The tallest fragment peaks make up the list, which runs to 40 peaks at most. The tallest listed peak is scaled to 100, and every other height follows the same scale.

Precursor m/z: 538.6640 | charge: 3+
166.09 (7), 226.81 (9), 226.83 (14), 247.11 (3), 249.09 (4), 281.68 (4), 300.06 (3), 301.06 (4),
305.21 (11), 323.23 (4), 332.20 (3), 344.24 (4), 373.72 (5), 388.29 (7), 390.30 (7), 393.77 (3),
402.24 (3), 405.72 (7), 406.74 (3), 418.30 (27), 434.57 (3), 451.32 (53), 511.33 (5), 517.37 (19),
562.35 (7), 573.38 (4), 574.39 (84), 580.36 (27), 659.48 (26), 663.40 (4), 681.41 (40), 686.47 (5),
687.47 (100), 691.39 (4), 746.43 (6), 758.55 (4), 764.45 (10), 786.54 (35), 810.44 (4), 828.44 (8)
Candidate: [TMTpro]-LVGLVM[Oxidation]TEK[TMTpro] (99%)
Mods: a TMTpro tag on the N-terminus, oxidation on M6 and a TMTpro tag on K9
Elemental formula: C60[13C]14H130N12[15N]4O20S
Cleavages seen: 8 of 8
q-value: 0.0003
Residues whose order the peaks leave open: none
Labelled peaks: y1 451.32; y2 580.36; y3 681.41; y4 828.44; b1 418.30; b2 517.37; b3 574.39; b4 687.47; b5 786.54; y2-H2O 562.35; y2-H2O++ 281.68; y3-H2O 663.40; y3-H2O++ 332.20; y4-CH4SO 764.45; y4-H2O 810.44; y4-H2O++ 405.72; a1 390.30; a4 659.48; a5 758.55; int. VM[Oxidation] 247.11; int. M[Oxidation]T 249.09; whole tag 305.21

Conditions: Proteolysis was carried out with trypsin. The measurements were made on Orbitrap Fusion Lumos.